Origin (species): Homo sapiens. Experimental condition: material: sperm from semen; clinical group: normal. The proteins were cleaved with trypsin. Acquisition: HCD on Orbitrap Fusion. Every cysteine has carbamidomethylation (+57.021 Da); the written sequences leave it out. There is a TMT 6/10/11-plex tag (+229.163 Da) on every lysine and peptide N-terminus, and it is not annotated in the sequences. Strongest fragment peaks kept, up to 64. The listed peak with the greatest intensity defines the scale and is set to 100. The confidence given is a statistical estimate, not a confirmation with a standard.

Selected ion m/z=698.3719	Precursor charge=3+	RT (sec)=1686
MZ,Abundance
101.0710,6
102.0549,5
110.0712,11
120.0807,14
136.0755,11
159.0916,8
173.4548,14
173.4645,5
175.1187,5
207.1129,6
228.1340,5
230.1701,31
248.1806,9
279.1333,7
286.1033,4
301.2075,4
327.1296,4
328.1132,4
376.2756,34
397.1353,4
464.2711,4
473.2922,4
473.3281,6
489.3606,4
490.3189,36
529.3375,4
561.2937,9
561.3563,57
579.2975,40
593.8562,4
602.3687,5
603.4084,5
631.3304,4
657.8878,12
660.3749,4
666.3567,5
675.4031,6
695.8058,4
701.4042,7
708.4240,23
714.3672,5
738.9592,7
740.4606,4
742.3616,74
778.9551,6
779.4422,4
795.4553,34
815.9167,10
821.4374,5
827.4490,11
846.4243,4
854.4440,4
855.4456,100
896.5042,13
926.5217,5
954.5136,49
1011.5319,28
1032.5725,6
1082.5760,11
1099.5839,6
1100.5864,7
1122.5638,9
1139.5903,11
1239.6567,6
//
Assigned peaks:
  376.2756 y1
  490.3189 y2
  561.3563 y3
  708.4240 y4
  795.4553 y5
  896.5042 y6
  1011.5319 y7
  1139.5903 y8
  301.2075 b1
  464.2711 b2
  579.2975 b3
  742.3616 b4
  855.4456 b5
  954.5136 b6
  1082.5760 b7
  473.2922 y2-NH3
  1122.5638 y8-NH3
  714.3672 a4
  827.4490 a5
  926.5217 a6
  228.1340 int VQ
  101.0710 immonium Q
  120.0807 immonium F
  136.0755 immonium Y
  230.1701 tag ion
Best hit: AYDYLVQN[Deamidated]TSFANK
Match probability: 99%
Alternative assignments: none
Modified residues: deamidation on N8
Theoretical neutral mass: 2092.0883 Da
Precursor error: +2.7 ppm
Cleavages seen: 13 of 13
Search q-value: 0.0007
Protein: Tripeptidyl-peptidase 2 (TPP2, P29144)
Protein's organism: Homo sapiens
Precursor neutral mass: 2092.094 Da
Residues the ladder does not order: none